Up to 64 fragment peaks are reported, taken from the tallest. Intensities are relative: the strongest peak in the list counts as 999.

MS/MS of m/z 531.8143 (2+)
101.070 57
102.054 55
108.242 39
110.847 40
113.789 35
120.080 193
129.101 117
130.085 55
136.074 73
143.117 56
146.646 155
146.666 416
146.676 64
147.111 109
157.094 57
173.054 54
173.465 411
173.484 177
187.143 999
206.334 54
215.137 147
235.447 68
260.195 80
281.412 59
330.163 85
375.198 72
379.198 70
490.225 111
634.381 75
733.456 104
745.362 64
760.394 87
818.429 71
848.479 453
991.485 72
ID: TLDVFQVLK (secure, 99%)
Modifications: none
Molecular formula: C50H83N11O14
Calculated monoisotopic mass: 1061.6121 Da
Explained intensity: 55%
Bond coverage: 5 of 8
Observed mass: 1061.614 Da
Residues whose order the peaks leave open: T1-L2, F5-V7
Ion assignments:
187.143: a2
848.479: y7
120.080: imm(F)
215.137: b2
129.101: y1-H2O
490.225: internal DVFQ
147.111: y1
733.456: y6
330.163: b3
260.195: y2
634.381: y5
375.198: internal VFQ
101.070: imm(Q)
130.085: y1-NH3

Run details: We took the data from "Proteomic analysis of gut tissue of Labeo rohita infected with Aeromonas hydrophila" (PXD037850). Organism(s): Labeo rohita. The sample: material: intestine tissue; treatment: vehicle (PBS injection); time: 48 hours post infection. For digestion, trypsin was used. Tandem mass spectra were obtained on Orbitrap Fusion by means of HCD fragmentation.